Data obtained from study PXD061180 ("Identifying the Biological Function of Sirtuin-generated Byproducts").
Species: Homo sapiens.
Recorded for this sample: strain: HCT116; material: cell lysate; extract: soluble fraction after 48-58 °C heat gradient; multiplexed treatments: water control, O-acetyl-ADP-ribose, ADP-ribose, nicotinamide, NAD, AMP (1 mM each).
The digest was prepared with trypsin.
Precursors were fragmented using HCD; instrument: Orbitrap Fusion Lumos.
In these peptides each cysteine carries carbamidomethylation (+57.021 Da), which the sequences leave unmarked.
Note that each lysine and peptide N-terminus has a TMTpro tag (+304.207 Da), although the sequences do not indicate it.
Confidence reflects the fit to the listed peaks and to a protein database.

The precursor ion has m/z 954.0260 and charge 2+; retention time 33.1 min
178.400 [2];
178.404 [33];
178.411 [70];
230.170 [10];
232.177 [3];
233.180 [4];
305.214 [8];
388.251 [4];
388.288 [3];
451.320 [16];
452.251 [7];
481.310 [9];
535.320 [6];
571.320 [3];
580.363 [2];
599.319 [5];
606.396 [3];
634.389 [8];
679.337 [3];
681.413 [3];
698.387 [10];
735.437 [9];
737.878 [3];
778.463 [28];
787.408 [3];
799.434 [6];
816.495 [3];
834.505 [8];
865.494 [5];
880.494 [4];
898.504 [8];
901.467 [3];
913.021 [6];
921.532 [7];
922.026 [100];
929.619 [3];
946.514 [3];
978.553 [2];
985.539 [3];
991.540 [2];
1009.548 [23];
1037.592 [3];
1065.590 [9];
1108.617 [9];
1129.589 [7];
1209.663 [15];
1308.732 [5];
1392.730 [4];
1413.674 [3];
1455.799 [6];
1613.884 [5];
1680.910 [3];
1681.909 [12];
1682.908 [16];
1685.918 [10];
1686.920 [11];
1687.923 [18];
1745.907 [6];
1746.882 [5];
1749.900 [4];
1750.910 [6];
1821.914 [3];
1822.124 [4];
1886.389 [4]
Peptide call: M(ox)FVTVSGSPTEK [0.99]
Modified residues: oxidation on M1
Precursor error: +0.4 ppm
Bond coverage: 11 of 11
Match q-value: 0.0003
Protein match: LRP chaperone MESD (MESD, Q14696)
Position in protein: 116-127
Cleavage: one end was not made by the enzyme
Peak assignments:
178.400 [2] ?;
178.404 [33] ?;
178.411 [70] ?;
230.170 [10] ?;
232.177 [3] ?;
233.180 [4] ?;
305.214 [8] cleaved tag;
388.251 [4] ?;
388.288 [3] ?;
451.320 [16] y(1);
452.251 [7] b(1);
481.310 [9] ?;
535.320 [6] b(2)-CH4SO;
571.320 [3] a(2);
580.363 [2] y(2);
599.319 [5] b(2);
606.396 [3] ?;
634.389 [8] b(3)-CH4SO;
679.337 [3] ?;
681.413 [3] y(3);
698.387 [10] b(3);
735.437 [9] b(4)-CH4SO;
737.878 [3] ?;
778.463 [28] y(4);
787.408 [3] ?;
799.434 [6] b(4);
816.495 [3] ?;
834.505 [8] b(5)-CH4SO;
865.494 [5] y(5);
880.494 [4] b(5)-H2O;
898.504 [8] b(5);
901.467 [3] ?;
913.021 [6] ?;
921.532 [7] b(6)-CH4SO;
922.026 [100] parent-CH4SO++;
929.619 [3] ?;
946.514 [3] ?;
978.553 [2] b(7)-CH4SO;
985.539 [3] b(6);
991.540 [2] y(7)-H2O;
1009.548 [23] y(7);
1037.592 [3] ?;
1065.590 [9] b(8)-CH4SO;
1108.617 [9] y(8);
1129.589 [7] b(8);
1209.663 [15] y(9);
1308.732 [5] y(10);
1392.730 [4] b(11)-CH4SO;
1413.674 [3] ?;
1455.799 [6] y(11);
1613.884 [5] ?;
1680.910 [3] ?;
1681.909 [12] ?;
1682.908 [16] ?;
1685.918 [10] ?;
1686.920 [11] ?;
1687.923 [18] ?;
1745.907 [6] ?;
1746.882 [5] ?;
1749.900 [4] ?;
1750.910 [6] ?;
1821.914 [3] ?;
1822.124 [4] ?;
1886.389 [4] ?